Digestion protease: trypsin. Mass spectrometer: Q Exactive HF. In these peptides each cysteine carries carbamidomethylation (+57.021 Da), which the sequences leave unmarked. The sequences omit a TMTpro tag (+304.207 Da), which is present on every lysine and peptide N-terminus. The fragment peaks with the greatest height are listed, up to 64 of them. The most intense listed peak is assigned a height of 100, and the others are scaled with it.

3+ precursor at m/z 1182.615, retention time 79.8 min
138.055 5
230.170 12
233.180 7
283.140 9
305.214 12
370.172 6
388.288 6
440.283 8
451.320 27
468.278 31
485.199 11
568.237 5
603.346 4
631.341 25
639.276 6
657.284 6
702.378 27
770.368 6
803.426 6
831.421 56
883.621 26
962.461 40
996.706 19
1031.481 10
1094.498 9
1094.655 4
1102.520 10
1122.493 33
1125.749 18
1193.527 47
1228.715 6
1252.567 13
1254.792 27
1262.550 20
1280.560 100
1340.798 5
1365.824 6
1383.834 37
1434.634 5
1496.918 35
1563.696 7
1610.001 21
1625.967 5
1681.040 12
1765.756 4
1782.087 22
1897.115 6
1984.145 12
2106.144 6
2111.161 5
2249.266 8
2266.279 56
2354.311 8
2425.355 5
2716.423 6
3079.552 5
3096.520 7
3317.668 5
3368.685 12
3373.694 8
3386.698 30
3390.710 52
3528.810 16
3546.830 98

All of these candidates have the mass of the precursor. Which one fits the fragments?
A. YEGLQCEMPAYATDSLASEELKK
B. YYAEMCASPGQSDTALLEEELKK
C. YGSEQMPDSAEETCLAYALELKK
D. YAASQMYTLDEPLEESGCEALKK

Choice B, YYAEMCASPGQSDTALLEEELKK.

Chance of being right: 99%
Fragment assignments: 283.14 -> PGQ internal | 305.21 -> tag ion | 370.17 -> SPGQ internal | 440.28 -> a1 | 451.32 -> y1 | 468.28 -> b1 | 485.20 -> PGQSD internal | 603.35 -> a2 | 631.34 -> b2 | 702.38 -> b3 | 803.43 -> a4 | 831.42 -> b4 | 883.62 -> y2 | 962.46 -> b5 | 996.71 -> y3 | 1094.50 -> a6 | 1122.49 -> b6 | 1125.75 -> y4 | 1193.53 -> b7 | 1252.57 -> a8 | 1254.79 -> y5 | 1262.55 -> b8-18 | 1280.56 -> b8 | 1365.82 -> y6-18 | 1383.83 -> y6 | 1434.63 -> b10 | 1496.92 -> y7 | 1610.00 -> y8 | 1681.04 -> y9 | 1782.09 -> y10 | 1897.12 -> y11 | 1984.15 -> y12 | 2249.27 -> y15-17 | 2266.28 -> y15